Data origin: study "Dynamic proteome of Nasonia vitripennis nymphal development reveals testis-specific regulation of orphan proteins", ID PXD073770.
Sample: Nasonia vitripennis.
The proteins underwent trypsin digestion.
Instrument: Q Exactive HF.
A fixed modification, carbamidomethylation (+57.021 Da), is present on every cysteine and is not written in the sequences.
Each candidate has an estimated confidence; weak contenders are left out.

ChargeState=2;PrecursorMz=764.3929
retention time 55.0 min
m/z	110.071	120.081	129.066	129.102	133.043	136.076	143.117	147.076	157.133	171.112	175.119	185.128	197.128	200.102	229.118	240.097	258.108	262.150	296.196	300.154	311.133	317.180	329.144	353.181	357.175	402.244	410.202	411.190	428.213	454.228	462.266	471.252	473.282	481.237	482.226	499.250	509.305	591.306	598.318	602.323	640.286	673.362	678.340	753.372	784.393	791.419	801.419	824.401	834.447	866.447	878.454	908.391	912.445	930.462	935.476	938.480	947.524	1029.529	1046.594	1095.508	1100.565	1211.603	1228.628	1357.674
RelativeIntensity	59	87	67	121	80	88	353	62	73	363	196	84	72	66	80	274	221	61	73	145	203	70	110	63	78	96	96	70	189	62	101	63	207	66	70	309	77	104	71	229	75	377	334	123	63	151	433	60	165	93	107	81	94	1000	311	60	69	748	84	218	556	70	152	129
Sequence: AVEQAVEQAEANIR
P(correct): 99%
Mods: none; Chemical formula: C63H106N20O24; Mass error: +1.5 ppm; Share of listed intensity explained: 68%; Bonds covered: 11 of 13; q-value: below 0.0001; Order taken from the database: A1-V2, N12-I13
Peak identities: [(143.117, "a2"), (171.112, "b2"), (175.119, "y1"), (200.102, "int QA"), (229.118, "int VE"), (240.097, "int EQ-18"), (258.108, "int EQ"), (300.154, "b3"), (311.133, "int EQA-18"), (329.144, "int EQA"), (357.175, "int VEQ"), (402.244, "y3"), (410.202, "b4-18"), (411.190, "b4-17"), (428.213, "b4"), (471.252, "a5"), (473.282, "y4"), (481.237, "b5-18"), (482.226, "b5-17"), (499.250, "b5"), (598.318, "b6"), (602.323, "y5"), (673.362, "y6"), (784.393, "y7-17"), (801.419, "y7"), (912.445, "y8-18"), (930.462, "y8"), (1029.529, "y9"), (1100.565, "y10"), (1211.603, "y11-17"), (1228.628, "y11"), (1357.674, "y12")]
Likely also present: LATPVVLPNNPPPAK, 2+, precursor 764.45. Ions: b2 185.128, y5 509.305, y8 834.447, y9 947.524, y10 1046.594